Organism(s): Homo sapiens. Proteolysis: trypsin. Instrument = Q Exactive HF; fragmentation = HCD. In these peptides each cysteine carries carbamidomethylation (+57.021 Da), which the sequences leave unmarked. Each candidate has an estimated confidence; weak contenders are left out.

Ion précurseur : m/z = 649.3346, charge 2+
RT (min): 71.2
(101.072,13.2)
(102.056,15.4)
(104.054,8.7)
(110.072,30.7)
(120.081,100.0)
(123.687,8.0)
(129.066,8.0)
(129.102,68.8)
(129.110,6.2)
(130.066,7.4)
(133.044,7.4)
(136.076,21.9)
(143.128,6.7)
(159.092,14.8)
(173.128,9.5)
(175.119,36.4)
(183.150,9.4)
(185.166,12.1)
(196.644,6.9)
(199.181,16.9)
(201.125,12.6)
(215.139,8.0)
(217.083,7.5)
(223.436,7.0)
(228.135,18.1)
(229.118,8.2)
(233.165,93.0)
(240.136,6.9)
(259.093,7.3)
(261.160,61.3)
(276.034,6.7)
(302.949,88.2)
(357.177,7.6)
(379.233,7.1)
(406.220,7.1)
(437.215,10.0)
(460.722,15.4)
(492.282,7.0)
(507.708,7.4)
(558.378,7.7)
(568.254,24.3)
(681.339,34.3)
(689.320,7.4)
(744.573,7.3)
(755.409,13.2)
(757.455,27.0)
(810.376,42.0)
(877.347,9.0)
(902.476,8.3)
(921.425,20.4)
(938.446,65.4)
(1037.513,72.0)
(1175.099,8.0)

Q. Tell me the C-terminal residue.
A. Arginine, written R.

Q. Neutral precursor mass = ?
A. Evaluating 2 × (m/z − 1.00728) gives 1296.655 Da.

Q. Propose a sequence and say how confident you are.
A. FLVQEIMFDR
Assignment confidence: confident, 99%

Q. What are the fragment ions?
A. imm(Q) = 101.072; imm(E) = 102.056; imm(M) = 104.054; imm(F) = 120.081; y1 = 175.119; internal-VQ = 228.135; a2 = 233.165; b2 = 261.160; internal-VQE = 357.177; y3 = 437.215; y7-H2O++ = 460.722; y4 = 568.254; y5 = 681.339; y6 = 810.376; y7-NH3 = 921.425; y7 = 938.446; y8 = 1037.513

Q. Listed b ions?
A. b2.